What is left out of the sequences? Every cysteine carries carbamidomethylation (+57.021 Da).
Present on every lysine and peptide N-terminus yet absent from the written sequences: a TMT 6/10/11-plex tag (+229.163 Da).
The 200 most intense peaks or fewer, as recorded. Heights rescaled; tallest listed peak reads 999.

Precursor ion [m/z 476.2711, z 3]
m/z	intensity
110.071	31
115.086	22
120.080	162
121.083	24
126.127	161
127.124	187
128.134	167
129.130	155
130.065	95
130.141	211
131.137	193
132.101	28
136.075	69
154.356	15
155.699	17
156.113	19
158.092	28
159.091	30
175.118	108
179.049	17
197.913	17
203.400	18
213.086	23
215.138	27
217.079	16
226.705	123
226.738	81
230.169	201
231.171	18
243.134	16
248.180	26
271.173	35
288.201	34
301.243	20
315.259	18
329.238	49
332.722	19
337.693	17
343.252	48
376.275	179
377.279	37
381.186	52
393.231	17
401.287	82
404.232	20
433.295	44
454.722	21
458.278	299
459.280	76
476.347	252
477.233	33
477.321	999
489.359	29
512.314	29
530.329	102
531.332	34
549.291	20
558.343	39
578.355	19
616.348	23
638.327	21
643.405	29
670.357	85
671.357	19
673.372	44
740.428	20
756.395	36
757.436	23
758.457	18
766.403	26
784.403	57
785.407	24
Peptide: IDPDNLEILR (0.99)
Mods: only the fixed ones
Monoisotopic mass: 1425.8030 Da
Matched intensity: 46%
Bond coverage: 8 of 9
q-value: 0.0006
Neutral mass: 1425.791 Da
Stretches of unproven order: P3-D4
Annotated peaks:
| m/z | ion |
|---|---|
| 458.28 | b2 |
| 130.14 | reporter ion |
| 230.17 | intact tag |
| 131.14 | reporter ion |
| 127.12 | reporter ion |
| 128.13 | reporter ion |
| 126.13 | reporter ion |
| 129.13 | reporter ion |
| 175.12 | y1 |
| 530.33 | y4 |
| 670.36 | b4 |
| 401.29 | y3 |
| 459.28 | b2 iso1 |
| 784.40 | b5 |
| 343.25 | b1 |
| 756.40 | a5 |
| 271.17 | y2-NH3 |
| 531.33 | y4 iso1 |
| 288.20 | y2 |
| 643.41 | y5 |
| 512.31 | y4-H2O |
| 158.09 | y1-NH3 |
| 766.40 | b5-H2O |
| 785.41 | b5 iso1 |
| 740.43 | y6-NH3 |
| 671.36 | b4 iso1 |
| 315.26 | a1 |
| 231.17 | intact tag iso1 |

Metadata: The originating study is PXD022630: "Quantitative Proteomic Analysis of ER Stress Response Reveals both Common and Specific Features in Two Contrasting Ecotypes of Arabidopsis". The sample under study is from Arabidopsis thaliana. Experimental condition: material: whole seedlings. Proteolysis: trypsin. How were the spectra acquired? On Q Exactive, using HCD.